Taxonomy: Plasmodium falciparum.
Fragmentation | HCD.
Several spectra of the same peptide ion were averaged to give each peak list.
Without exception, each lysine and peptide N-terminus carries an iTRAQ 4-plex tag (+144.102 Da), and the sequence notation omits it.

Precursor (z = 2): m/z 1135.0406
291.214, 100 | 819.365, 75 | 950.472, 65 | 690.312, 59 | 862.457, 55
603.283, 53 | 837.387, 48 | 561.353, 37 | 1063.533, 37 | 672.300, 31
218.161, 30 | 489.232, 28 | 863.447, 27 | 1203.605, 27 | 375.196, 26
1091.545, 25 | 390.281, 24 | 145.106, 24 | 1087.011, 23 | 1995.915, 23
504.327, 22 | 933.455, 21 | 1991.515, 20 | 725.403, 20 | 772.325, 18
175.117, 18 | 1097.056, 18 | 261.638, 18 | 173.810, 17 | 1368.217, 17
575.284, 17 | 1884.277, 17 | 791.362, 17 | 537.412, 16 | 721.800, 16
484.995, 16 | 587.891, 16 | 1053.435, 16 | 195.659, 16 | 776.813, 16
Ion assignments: 145.11 cleaved tag | 218.16 a1 | 291.21 y1 | 375.20 b2 | 390.28 y2 | 489.23 b3 | 504.33 y3 | 561.35 y4 | 575.28 a4 | 603.28 b4 | 672.30 b5-H2O | 690.31 b5 | 819.37 b6-H2O | 837.39 b6 | 933.46 b7-NH3 | 950.47 b7 | 1063.53 b8
Ranked matches: {"TENNSFLLNNS(ph)SYGNVK": "55%", "TENNSFLLNNSS(ph)YGNVK": "35%", "TENNSFLLNNSSY(ph)GNVK": "5%"}